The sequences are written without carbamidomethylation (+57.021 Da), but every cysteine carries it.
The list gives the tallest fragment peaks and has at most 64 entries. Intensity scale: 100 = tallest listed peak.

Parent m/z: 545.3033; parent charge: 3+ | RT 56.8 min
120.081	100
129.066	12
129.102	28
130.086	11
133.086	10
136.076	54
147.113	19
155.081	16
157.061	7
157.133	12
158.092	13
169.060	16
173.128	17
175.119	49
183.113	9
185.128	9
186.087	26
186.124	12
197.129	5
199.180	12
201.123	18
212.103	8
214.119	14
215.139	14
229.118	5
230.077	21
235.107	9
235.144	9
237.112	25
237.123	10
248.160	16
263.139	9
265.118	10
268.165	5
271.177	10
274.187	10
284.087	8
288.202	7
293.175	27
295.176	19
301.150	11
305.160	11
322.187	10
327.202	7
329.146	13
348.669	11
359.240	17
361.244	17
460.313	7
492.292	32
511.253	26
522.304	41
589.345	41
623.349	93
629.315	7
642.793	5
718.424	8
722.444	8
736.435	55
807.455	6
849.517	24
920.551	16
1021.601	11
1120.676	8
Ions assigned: 136.076 Y immonium; 158.092 a2; 169.060 b2-NH3; 175.119 y1; 186.087 b2; 214.119 int(GGV); 230.077 int(DGG); 271.177 y2-NH3; 284.087 b3-NH3; 288.202 y2; 329.146 int(DGGV); 359.240 y3; 522.304 y4; 623.349 y5; 718.424 y6-H2O; 736.435 y6; 849.517 y7; 920.551 y8; 1021.601 y9; 1120.676 y10
Shortlist: {"GQDGGVVTALLTYALR": "99%"}
Molecular formula: C72H120N20O23
Monoisotopic mass: 1632.8835 Da
Share of listed intensity explained: 43%
Backbone bonds with an ion: 11 of 15
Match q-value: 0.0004
Precursor neutral mass: 1632.888 Da
Order taken from the database: G1-Q2, D3-V6

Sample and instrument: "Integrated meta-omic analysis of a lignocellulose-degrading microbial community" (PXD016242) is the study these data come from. The sample: organism: SEM1b microbial consortium (Ruminiclostridium thermocellum, Coprothermobacter proteolyticus, Methanothermobacter thermautotrophicus and others); material: cells from culture; medium: spruce cellulose medium; time: 13 h. The digestion used trypsin. Instrument: Q Exactive; fragmentation: HCD.